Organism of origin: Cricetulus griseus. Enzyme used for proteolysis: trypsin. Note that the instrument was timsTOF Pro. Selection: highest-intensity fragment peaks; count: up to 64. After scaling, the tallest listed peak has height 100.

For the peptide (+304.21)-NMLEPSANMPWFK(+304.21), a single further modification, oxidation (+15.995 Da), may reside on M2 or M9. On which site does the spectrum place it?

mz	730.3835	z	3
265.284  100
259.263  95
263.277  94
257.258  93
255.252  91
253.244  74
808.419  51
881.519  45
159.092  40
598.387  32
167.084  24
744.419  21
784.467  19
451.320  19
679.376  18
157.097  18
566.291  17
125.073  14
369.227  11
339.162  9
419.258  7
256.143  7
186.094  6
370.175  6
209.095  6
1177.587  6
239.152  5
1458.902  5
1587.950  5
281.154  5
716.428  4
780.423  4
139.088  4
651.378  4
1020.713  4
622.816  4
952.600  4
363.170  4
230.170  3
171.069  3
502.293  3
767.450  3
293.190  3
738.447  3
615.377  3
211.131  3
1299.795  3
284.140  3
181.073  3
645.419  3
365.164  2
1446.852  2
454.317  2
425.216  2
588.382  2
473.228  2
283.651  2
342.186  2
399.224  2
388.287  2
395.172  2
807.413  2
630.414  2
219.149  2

The modification is placed on M2, which gives (+304.21)-NM(+15.99)LEPSANMPWFK(+304.21). Fits M2, not M9: b2 at 566.291, b3 at 679.376 and b4 at 808.419.

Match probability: 99%
Labelled peaks:
451.320 → y1
598.387 → y2
784.467 → y3
881.519 → y4
419.258 → b1
566.291 → b2
679.376 → b3
808.419 → b4
1177.587 → b8
502.293 → b2-CH4SO
615.377 → b3-CH4SO
744.419 → b4-CH4SO
651.378 → a3
780.423 → a4
370.175 → int PSAN
159.092 → immonium W